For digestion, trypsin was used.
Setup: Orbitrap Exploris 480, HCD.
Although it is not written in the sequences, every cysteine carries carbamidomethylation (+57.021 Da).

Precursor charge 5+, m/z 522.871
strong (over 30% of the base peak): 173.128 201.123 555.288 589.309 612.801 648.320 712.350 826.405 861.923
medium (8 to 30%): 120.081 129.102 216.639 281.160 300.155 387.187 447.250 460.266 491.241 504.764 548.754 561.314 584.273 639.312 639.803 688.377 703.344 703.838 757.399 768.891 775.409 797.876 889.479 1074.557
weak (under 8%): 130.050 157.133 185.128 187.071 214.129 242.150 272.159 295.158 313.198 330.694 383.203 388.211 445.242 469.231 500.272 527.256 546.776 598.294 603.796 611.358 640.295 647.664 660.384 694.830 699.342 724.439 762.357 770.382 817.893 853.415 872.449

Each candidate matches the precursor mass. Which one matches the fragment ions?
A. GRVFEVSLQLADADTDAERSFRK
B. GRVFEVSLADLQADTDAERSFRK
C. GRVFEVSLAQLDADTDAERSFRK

B, GRVFEVSLADLQADTDAERSFRK.

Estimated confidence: 99%
Annotated peaks: 648.320 [y11 2+], 589.309 [b5], 173.128 [internal SL-CO], 555.288 [y9 2+], 612.801 [y10 2+], 861.923 [y15 2+], 712.350 [y12 2+], 201.123 [internal SL], 826.405 [y14 2+], 703.838 [y12-NH3 2+], 688.377 [b6], 768.891 [y13 2+], 447.250 [y7 2+], 120.081 [imm F], 775.409 [b7], 460.266 [b4], 129.102 [y1-H2O], 757.399 [b7-H2O], 300.155 [internal LAD], 561.314 [a5], 1074.557 [b10], 504.764 [y8 2+], 639.803 [y11-NH3 2+], 387.187 [internal SLAD], 639.312 [y11-H2O 2+], 703.344 [y12-H2O 2+], 660.384 [a6], 853.415 [y15-NH3 2+], 817.893 [y14-NH3 2+], 185.128 [internal LA], 603.796 [y10-H2O 2+], 313.198 [b3], 187.071 [internal AD], 242.150 [internal LQ], 157.133 [internal LA-CO], 272.159 [internal SLA], 295.158 [b5 2+], 214.129 [b2], 546.776 [y9-NH3 2+], 388.211 [b7 2+]